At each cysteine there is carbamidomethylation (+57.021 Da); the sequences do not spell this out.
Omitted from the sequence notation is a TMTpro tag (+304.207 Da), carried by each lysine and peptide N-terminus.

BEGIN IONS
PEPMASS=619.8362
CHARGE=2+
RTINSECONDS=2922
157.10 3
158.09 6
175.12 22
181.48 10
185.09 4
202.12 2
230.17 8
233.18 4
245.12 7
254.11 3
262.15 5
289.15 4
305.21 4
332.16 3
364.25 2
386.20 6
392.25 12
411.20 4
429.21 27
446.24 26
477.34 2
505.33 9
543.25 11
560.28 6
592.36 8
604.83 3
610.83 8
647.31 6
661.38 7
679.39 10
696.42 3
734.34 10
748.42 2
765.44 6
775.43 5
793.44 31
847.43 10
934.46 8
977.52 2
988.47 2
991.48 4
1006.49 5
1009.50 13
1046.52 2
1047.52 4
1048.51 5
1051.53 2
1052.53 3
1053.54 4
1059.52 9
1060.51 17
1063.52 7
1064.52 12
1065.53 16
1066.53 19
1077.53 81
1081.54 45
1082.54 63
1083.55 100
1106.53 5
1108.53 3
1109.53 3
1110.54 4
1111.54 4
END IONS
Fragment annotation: y1 +R = 175.12; y2 +S = 262.15; y4 +PS = 446.24; y5 +N = 560.28; y6 +S = 647.31; y7 +S = 734.34; y8 +L = 847.43; b1 +S = 392.25; b2 +L = 505.33; b3 +S = 592.36; b4 +S = 679.39; b5 +N = 793.44; b7 +PS = 977.52; y1-NH3 = 158.09; y2-NH3 = 245.12; y3-NH3 = 332.16; y4-NH3 = 429.21; y5-NH3 = 543.25; b4-H2O = 661.38; b5-H2O = 775.43; b8-NH3 = 1047.52; a1 = 364.25; a2 = 477.34; a5 = 765.44; parent-H2O 2+ = 610.83; tag ion = 305.21; b8-NH3 isotope = 1048.51
Best candidate: SLSSNPSSR (confidence 99%)
Formula: C44[13C]7H88N14[15N]2O19
Matched intensity: 34%
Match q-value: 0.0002
Observed mass: 1237.658 Da

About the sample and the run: Organisms in this study: Homo sapiens and Mus musculus. Sample details: run type: fraction series; material: hippocampus; tmt channels: wild type and Crbn knockout mice (4 each); fraction: 4. The digest was prepared with trypsin. Instrument: Orbitrap Eclipse, HCD.